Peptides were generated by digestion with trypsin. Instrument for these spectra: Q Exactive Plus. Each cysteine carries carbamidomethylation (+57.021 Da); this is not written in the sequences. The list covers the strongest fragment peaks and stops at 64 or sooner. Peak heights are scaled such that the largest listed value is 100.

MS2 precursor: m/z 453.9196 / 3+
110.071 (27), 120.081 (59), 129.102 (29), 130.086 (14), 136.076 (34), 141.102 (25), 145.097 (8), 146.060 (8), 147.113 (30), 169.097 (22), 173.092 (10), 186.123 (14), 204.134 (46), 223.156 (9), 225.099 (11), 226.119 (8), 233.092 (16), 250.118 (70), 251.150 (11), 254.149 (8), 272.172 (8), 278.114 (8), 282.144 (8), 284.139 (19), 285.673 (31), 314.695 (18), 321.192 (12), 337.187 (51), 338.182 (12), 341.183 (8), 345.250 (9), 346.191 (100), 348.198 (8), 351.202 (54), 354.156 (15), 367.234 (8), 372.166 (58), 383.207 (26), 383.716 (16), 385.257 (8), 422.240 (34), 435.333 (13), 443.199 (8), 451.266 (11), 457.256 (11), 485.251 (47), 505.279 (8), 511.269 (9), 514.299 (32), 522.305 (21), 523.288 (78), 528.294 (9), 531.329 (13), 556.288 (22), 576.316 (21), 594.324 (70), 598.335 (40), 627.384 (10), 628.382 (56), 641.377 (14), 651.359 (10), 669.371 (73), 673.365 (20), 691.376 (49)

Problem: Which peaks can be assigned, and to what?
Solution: 346.19 y7(2+) | 523.29 y5 | 669.37 b6 | 594.32 y6 | 120.08 Imm-F | 372.17 b3 | 351.20 y3 | 337.19 y7-H2O(2+) | 691.38 y7 | 485.25 b4 | 204.13 y2 | 598.34 b5 | 422.24 y4 | 147.11 y1 | 129.10 y1-H2O | 110.07 Imm-H | 141.10 int. AP-CO | 169.10 int. AP | 576.32 y6-H2O | 673.37 y7-H2O | 383.72 b7(2+) | 354.16 b3-H2O | 130.09 y1-NH3 | 186.12 y2-H2O | 641.38 a6 | 338.18 int. SHI | 451.27 int. SHIL | 251.15 int. HI | 225.10 int. SH | 457.26 a4 | 173.09 int. AT | 651.36 b6-H2O | 223.16 int. HI-CO | 505.28 b10(2+) | 145.10 int. AT-CO | 341.18 int. APAT

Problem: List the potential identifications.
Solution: FSHILAPATAFGK, probability 99%

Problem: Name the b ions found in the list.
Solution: b3, b4, b5, b6, b7 and b10.

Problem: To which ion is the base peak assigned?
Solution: You are looking at y7(2+) at m/z 346.191, which corresponds to the last 7 residues (PATAFGK), charge 2+.

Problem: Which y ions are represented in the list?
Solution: y1, y2, y3, y4, y5, y6 and y7.

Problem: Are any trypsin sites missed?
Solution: No missed sites.